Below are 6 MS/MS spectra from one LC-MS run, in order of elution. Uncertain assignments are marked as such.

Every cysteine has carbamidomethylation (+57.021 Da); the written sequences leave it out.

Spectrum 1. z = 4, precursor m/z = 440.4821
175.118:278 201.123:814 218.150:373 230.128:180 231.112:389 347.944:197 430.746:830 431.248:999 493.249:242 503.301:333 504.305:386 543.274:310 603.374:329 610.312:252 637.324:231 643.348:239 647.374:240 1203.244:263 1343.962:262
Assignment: not identified

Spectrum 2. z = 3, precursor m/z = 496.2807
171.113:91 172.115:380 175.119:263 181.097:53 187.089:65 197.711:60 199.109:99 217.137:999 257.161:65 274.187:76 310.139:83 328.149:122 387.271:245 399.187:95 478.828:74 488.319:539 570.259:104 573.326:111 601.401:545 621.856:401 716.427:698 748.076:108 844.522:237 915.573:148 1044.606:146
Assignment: unassigned

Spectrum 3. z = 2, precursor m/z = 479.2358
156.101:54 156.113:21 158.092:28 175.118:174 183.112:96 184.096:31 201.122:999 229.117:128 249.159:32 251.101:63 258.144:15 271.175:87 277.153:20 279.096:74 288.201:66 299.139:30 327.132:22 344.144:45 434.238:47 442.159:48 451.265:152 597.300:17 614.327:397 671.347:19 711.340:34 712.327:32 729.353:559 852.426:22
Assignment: DLDYYLR
Confidence in the match: 0.90
Mods: none
Elemental formula: C44H64N10O14
Monoisotopic mass: 956.4603 Da
Intensity explained: 92%
Ion assignments:
156.101 54 n/a
156.113 21 n/a
158.092 28 y(1)-NH3
175.118 174 y(1)
183.112 96 n/a
184.096 31 n/a
201.122 999 a(2)
229.117 128 b(2)
249.159 32 internal-YL-CO
251.101 63 internal-DY-CO
258.144 15 n/a
271.175 87 y(2)-NH3
277.153 20 internal-YL
279.096 74 internal-DY
288.201 66 y(2)
299.139 30 internal-YY-CO
327.132 22 internal-YY
344.144 45 b(3)
434.238 47 y(3)-NH3
442.159 48 internal-DYY
451.265 152 y(3)
597.300 17 y(4)-NH3
614.327 397 y(4)
671.347 19 n/a
711.340 34 y(5)-H2O
712.327 32 y(5)-NH3
729.353 559 y(5)
852.426 22 n/a

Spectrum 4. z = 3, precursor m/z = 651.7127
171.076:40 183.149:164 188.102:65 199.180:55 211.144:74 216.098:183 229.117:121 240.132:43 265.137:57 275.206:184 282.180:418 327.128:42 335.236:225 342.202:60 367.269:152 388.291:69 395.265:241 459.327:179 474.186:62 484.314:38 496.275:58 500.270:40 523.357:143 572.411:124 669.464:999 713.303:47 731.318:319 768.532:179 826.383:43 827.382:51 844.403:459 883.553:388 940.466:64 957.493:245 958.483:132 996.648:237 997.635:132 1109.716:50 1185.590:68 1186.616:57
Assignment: not identified

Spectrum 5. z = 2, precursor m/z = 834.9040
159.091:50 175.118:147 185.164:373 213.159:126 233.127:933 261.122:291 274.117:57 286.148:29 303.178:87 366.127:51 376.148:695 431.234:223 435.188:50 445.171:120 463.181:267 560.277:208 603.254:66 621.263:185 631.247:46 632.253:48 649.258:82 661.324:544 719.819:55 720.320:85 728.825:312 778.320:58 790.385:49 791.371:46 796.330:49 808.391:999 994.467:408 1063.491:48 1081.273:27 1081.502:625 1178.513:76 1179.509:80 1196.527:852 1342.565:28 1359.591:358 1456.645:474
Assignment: unassigned

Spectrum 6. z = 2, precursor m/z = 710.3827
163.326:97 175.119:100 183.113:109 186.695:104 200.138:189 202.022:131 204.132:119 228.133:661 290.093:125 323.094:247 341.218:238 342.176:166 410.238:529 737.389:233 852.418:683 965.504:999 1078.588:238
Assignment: GGINLIDTAINYR
Confidence in the match: 0.99
Mods: none
Elemental formula: C62H102N18O20
Monoisotopic mass: 1418.7518 Da
Intensity explained: 71%
Ion assignments:
163.326 97 n/a
175.119 100 y(1)
183.113 109 n/a
186.695 104 n/a
200.138 189 a(3)
202.022 131 n/a
204.132 119 n/a
228.133 661 b(3)
290.093 125 n/a
323.094 247 n/a
341.218 238 internal-INL
342.176 166 b(4)
410.238 529 n/a
737.389 233 y(6)
852.418 683 y(7)
965.504 999 y(8)
1078.588 238 y(9)

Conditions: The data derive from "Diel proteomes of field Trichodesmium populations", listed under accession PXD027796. Field populations of the nitrogen-fixing cyanobacterium Trichodesmium were sampled over a diel cycle in the subtropical Atlantic to follow day-night oscillations of the proteome. Colonies were collected in biological triplicate at several time points, and the study asks how photosynthesis and nitrogen fixation can occur together during the day. Hand-picked colonies rinsed in filtered seawater, collected on 0.2 µm filters and flash frozen; SDS protein extraction, tube-gel trypsin digestion; 4 h C18 nanoLC gradient on a Q Exactive HF, MS1 m/z 380-1280, data-dependent acquisition. Sample conditions: organism: Trichodesmium; material: colonies of mixed morphology; setting: open ocean surface, subtropical Atlantic; extract: SDS protein extract, tryptic digest. Proteins were proteolysed with trypsin. The instrument in this experiment was Q Exactive HF.